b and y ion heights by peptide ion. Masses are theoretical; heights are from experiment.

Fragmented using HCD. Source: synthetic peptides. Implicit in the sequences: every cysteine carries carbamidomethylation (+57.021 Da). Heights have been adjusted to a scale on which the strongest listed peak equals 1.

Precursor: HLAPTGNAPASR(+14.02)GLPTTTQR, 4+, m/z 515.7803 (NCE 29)
175.12[0.01] y1
251.15[0.05] b2
322.19[0.06] b3
346.18[0.04] b7++
352.19[0.07] y6++
381.70[0.05] b8++
404.23[0.02] y3
433.58[0.16] y12+++
505.27[0.04] y4
520.29[0.07] b5
565.82[0.02] y10++
577.31[0.09] b6
601.34[0.13] y11++
606.32[0.03] y5
649.86[1.00] y12++
679.37[0.03] b14++
685.38[0.08] y13++
691.35[0.20] b7
703.37[0.05] y6
742.40[0.02] y14++
762.39[0.07] b8
770.91[0.02] y15++

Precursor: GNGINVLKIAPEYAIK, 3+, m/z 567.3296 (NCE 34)
147.11[0.26] y1
172.07[0.29] b2
229.09[0.22] b3
260.20[0.15] y2
331.23[0.10] y3
360.70[0.24] y6++
396.22[0.04] y7++
494.30[0.22] y4
516.81[0.10] y9++
555.29[0.03] b6
573.35[0.11] y10++
622.88[0.04] y11++
623.34[0.14] y5
668.37[0.02] b7
679.91[0.26] y12++
685.38[0.02] b13++
720.39[1.00] y6
736.45[0.08] y13++
764.96[0.22] y14++
791.43[0.44] y7
796.47[0.02] b8
904.51[0.35] y8
909.55[0.03] b9
1032.61[0.20] y9
1145.69[0.12] y10
1244.76[0.01] y11

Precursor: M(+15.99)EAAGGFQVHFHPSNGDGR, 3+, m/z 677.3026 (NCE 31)
175.12[0.09] y1
232.14[0.56] y2
277.09[0.52] b2
348.12[0.65] b3
351.66[0.06] y7++
404.19[0.08] y4
562.26[0.24] y10++
605.26[0.06] y6
611.79[0.15] y11++
675.82[0.07] y12++
702.32[0.87] y7
777.86[0.17] y14++
806.37[0.96] y15++
839.38[0.42] y8
841.89[1.00] y16++
877.41[0.75] y17++
907.40[0.10] b9
941.93[0.08] y18++
986.44[0.33] y9
1123.50[0.30] y10

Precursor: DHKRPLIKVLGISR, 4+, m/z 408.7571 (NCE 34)
175.12[0.15] y1
188.12[0.02] y3++
253.09[0.29] b2
262.15[0.29] y2
269.15[0.04] b4++
273.17[0.07] y5++
363.23[0.06] b9+++
365.91[0.02] y10+++
374.22[0.04] b6++
375.24[0.15] y3
386.76[0.02] y7++
400.92[0.03] b10+++
417.95[0.02] y11+++
430.76[0.08] b7++
432.26[1.00] y4
460.65[0.05] y12+++
494.81[0.11] b8++
537.29[0.01] b4
544.34[0.05] b9++
545.34[0.26] y5
548.37[0.01] y10++
644.41[0.04] y6
747.43[0.01] b6
860.51[0.04] b7

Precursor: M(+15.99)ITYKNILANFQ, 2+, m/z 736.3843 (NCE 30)
147.08[1.00] y1
261.13[0.44] b2
294.14[0.90] y2
362.17[0.21] b3
408.19[0.21] y3
440.73[0.06] b7++
479.22[0.15] y4
497.28[0.06] b8++
525.24[0.04] b4
532.79[0.11] b9++
589.82[0.10] b10++
592.31[0.06] y5
653.33[0.07] b5
663.35[0.11] b11++
767.38[0.15] b6
880.46[0.36] b7
947.53[0.05] y8
993.54[0.21] b8
1064.58[0.20] b9
1110.59[0.06] y9
1178.62[0.18] b10
1211.64[0.15] y10
1325.69[0.05] b11